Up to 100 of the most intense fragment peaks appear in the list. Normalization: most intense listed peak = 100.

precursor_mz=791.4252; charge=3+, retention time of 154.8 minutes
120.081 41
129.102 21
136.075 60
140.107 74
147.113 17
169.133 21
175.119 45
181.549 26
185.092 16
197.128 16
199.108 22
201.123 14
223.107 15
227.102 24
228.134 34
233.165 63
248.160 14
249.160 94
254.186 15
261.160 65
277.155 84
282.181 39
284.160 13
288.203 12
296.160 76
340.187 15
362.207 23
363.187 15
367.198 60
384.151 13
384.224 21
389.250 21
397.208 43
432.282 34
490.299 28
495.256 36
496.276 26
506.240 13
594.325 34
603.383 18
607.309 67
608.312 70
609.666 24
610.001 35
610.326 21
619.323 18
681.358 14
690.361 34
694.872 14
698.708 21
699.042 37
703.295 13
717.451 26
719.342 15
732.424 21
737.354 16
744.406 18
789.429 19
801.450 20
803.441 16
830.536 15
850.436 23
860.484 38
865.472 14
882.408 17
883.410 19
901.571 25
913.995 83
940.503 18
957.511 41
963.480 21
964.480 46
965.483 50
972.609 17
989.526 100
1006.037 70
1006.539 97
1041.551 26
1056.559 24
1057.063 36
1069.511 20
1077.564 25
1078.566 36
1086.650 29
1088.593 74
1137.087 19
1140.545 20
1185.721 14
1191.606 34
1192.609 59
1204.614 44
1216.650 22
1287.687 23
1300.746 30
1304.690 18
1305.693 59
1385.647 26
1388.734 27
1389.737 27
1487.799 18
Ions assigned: 120.081 (imm F); 136.075 (imm Y); 175.119 (y1); 233.165 (a2); 261.160 (b2); 340.187 (internal PEI); 362.207 (b3); 506.240 (y4); 619.323 (y5); 694.872 (y10²⁺); 744.406 (y11²⁺); 803.441 (y6); 865.472 (y13²⁺); 913.995 (y14²⁺); 940.503 (y7); 957.511 (y15²⁺); 1006.037 (y16²⁺); 1006.539 (y16²⁺+i); 1041.551 (y8); 1056.559 (y17²⁺); 1057.063 (y17²⁺+i); 1204.614 (y9); 1388.734 (y10); 1389.737 (y10+i); 1487.799 (y11)
Candidates:
  LFTPSPEIVK[Propionyl]YTHK[Propionyl]LAMER (90%)
Theoretical neutral mass: 2371.2610 Da; Error: -3.0 ppm; Explained intensity: 28%; Cleavages seen: 14 of 18; Protein match: Polyribonucleotide nucleotidyltransferase 1, mitochondrial (PNPT1, Q8TCS8); Residues: 276-294; Taxon: Homo sapiens; Precursor neutral mass: 2371.254 Da; Order not shown by the fragments: L1-F2, E7-I8, A16-E18

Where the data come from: The study covers Escherichia coli and Homo sapiens. Sample details: strain: A549; material: cells; treatment: 4% formaldehyde fixation; dose: 1 mM labeling reagent; time: 30 min labeling; medium: Ham's F-12K with 10% FBS. Digestion was done with trypsin. How were the spectra acquired? On Orbitrap Eclipse, using HCD.